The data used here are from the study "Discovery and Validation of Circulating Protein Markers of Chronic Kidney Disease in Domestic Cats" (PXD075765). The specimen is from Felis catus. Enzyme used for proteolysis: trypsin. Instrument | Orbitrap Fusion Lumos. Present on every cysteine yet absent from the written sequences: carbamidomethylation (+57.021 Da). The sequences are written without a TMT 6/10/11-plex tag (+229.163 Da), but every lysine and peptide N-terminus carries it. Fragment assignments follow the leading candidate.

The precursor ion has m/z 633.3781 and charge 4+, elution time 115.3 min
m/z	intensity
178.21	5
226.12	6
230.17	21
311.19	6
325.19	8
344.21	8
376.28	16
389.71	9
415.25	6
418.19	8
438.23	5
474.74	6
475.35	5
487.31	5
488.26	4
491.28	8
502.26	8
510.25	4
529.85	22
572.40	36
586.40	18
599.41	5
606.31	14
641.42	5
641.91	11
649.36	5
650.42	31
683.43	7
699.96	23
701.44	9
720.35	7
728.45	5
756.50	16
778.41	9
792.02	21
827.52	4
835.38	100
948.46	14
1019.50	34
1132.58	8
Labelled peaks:
376.28,y(1) +K
475.35,y(2) +V
572.40,y(3) +P
701.44,y(4) +E
529.85,y(5)^2 +K
586.40,y(6)^2 +L
650.42,y(7)^2 +Q
699.96,y(8)^2 +V
756.50,y(9)^2 +L
792.02,y(10)^2 +A
344.21,b(1) +N
491.28,b(2) +F
606.31,b(3) +D
720.35,b(4) +N
835.38,b(5) +D
948.46,b(6) +I
1019.50,b(7) +A
1132.58,b(8) +L
683.43,y(4)-H2O
641.42,y(7)-H2O^2
641.91,y(7)-NH3^2
487.31,KE internal
599.41,QLK internal
728.45,QLKE internal
230.17,tag ion
First choice: NFDNDIALVQLKEPVK 0.99
Formula: C107[13C]12H195N24[15N]3O32 | Precursor error: +2.3 ppm | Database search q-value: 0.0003 | Protein: Complement C1s (C1S, A0ABI7YR20) | Residues: 531-546